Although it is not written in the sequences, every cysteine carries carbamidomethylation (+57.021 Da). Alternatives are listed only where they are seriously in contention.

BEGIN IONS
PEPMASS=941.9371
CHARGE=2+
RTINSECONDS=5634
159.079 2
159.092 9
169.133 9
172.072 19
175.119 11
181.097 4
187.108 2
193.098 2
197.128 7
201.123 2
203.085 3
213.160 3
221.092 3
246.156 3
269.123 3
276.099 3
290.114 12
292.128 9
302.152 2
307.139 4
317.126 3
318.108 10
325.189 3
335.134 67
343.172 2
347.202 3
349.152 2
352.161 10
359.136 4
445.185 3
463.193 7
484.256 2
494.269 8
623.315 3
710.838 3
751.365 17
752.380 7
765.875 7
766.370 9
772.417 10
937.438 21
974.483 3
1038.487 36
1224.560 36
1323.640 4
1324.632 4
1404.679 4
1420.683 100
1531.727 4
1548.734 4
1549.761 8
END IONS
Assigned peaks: 175.119 -> y1 +R | 246.156 -> y2 +A | 347.202 -> y3 +T | 494.269 -> y4 +F | 623.315 -> y5 +E | 751.365 -> y7 +GA | 937.438 -> y9 +GE | 1038.487 -> y10 +T | 1224.560 -> y11 +W | 1323.640 -> y12 +V | 1420.683 -> y13 +P | 710.838 -> y13^2+ | 1548.734 -> y14 +Q | 172.072 -> b2 +NG | 335.134 -> b3 +Y | 463.193 -> b4 +Q | 1531.727 -> y14-NH3 | 765.875 -> y14-H2O^2+ | 766.370 -> y14-NH3^2+ | 317.126 -> b3-H2O | 318.108 -> b3-NH3 | 445.185 -> b4-H2O | 307.139 -> a3 | 169.133 -> int PV-CO | 193.098 -> int GY-CO | 197.128 -> int PV | 221.092 -> int GY | 292.128 -> int YQ | 325.189 -> int QPV | 349.152 -> int GYQ | 484.256 -> int PVWT | 159.092 -> W immonium | 1324.632 -> y12 M+1
Rank 1: NGYQPVWTGEGAEFTAR
Probability: 0.99
Mods: none | Elemental formula: C84H119N23O27 | Mass error: -2.6 ppm | Intensity explained: 84% | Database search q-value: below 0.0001 | Protein match: Peptidoglycan binding protein, putative (SPO1929, Q5LS41) | Organism: Ruegeria pomeroyi | Measured neutral mass: 1881.860 Da | Residues whose order the peaks leave open: N1-G2, G9-E10, G11-A12

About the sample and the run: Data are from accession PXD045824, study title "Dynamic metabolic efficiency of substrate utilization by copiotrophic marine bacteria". The study covers Alteromonas macleodii and Ruegeria pomeroyi DSS-3. Conditions of this sample: strain: DSS-3; material: cells; medium: acetate. The protease here was trypsin. The data come from Orbitrap Fusion.